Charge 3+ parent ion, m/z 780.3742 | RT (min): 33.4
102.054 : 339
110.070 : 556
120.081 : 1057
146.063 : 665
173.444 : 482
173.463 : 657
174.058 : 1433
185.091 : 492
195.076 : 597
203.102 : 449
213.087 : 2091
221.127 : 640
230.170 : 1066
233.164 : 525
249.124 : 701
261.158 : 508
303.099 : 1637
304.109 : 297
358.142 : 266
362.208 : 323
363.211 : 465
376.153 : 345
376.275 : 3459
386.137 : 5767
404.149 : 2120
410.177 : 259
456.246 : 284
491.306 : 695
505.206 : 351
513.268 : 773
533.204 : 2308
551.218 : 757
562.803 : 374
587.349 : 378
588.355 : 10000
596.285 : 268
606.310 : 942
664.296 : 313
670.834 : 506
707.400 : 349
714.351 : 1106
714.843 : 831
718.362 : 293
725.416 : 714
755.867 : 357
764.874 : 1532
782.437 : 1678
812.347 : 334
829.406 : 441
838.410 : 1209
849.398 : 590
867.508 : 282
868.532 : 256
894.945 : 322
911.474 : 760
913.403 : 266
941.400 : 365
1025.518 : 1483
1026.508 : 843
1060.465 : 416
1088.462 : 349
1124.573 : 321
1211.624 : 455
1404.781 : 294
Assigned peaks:
mz,ion
376.275,y1
491.306,y2
588.355,y3
725.416,y4
363.211,y4++
782.437,y5
911.474,y6
456.246,y6++
1025.518,y7
513.268,y7++
1124.573,y8
562.803,y8++
1211.624,y9
606.310,y9++
670.834,y10++
714.351,y11++
764.874,y12++
838.410,y13++
894.945,y14++
174.058,b1
303.099,b2
404.149,b3
551.218,b4
664.296,b5
707.400,y4-H2O
755.867,y12-H2O++
829.406,y13-H2O++
386.137,b3-H2O
533.204,b4-H2O
146.063,a1
376.153,a3
185.091,internal-PD-CO
213.087,internal-PD
221.127,internal-TF-CO
233.164,internal-FL-CO
249.124,internal-TF
261.158,internal-FL
362.208,internal-TFL
102.054,imm E
110.070,imm H
120.081,imm F
230.170,whole tag
Candidate: (ac)-METFLFTSESVNEGHPDK(tmt)
Assignment confidence: secure, 99%
Molecular formula: C100[13C]4H156N23[15N]O35S | Monoisotopic mass: 2338.0990 Da | Error: +0.7 ppm | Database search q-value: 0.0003 | Stretches of unproven order: none

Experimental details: Biological source: Arabidopsis thaliana. Quantitative proteomics of Arabidopsis thaliana seedlings comparing the gr1 mutant with wild type. Samples were TMT 6-plex labelled, pooled and fractionated by high pH reverse-phase HPLC, so each run is one fraction of the mixed sample. Digestion protease: trypsin. Run on Q Exactive, fragmented with HCD.